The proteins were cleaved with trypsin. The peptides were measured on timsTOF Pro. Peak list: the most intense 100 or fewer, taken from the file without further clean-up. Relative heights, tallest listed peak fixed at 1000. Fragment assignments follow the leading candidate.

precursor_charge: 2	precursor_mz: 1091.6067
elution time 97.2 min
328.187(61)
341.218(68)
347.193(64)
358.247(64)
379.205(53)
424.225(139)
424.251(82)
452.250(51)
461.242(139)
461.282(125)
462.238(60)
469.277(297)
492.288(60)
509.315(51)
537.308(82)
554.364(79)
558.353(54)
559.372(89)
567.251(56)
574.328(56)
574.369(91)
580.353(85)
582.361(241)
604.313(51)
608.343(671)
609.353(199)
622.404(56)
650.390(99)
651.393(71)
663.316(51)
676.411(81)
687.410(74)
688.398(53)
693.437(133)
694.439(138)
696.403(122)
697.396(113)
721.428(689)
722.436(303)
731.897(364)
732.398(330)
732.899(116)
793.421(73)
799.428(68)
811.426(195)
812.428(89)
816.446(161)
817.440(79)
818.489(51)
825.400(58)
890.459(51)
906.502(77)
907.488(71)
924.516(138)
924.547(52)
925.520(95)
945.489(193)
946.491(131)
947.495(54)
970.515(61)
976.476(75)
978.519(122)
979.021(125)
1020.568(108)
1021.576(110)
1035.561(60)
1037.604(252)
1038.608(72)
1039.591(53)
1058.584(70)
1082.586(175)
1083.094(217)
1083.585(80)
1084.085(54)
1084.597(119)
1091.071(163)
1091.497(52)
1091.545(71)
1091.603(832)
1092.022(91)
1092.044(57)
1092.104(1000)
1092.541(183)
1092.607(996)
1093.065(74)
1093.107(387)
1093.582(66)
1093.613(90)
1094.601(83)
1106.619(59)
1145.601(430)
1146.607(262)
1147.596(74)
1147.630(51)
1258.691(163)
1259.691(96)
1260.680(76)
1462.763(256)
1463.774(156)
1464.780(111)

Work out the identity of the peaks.
347.19 [y3 +EAK], 461.24 [y4 +N], 574.33 [y5 +I], 687.41 [y6 +L], 816.45 [y7 +E], 945.49 [y8 +E], 1058.58 [y9 +I], 1145.60 [y10 +S], 1258.69 [y11 +I], 978.52 [y17^2], 341.22 [b3 +LLN], 469.28 [b4 +Q], 582.36 [b5 +L], 696.40 [b6 +N], 811.43 [b7 +D], 924.52 [b8 +L], 1037.60 [b9 +I], 799.43 [y7-NH3], 452.25 [b4-NH3], 793.42 [b7-H2O], 906.50 [b8-H2O], 907.49 [b8-NH3], 1020.57 [b9-NH3], 1106.62 [b10-H2O], 554.36 [a5], 1082.59 [parent-H2O^2], 1091.60 [parent^2], 812.43 [b7 isotope], 925.52 [b8 isotope], 946.49 [y8 isotope], 947.50 [y8 2nd isotope], 979.02 [y17^2 isotope], 1021.58 [b9-NH3 isotope], 1038.61 [b9 isotope], 1083.09 [parent-H2O^2 isotope], 1092.10 [parent^2 isotope], 1092.61 [parent^2 2nd isotope], 1093.11 [parent^2 3rd isotope], 1146.61 [y10 isotope], 1259.69 [y11 isotope]

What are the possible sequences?
1) LLNQLNDLISIEELINEAK 0.99
Looks chimeric with: LFYLALPPSVYGSVSELISK, 2+, precursor 1092.11. Ions: 424.23 [b3], 537.31 [b4], 608.34 [b5], 721.43 [b6]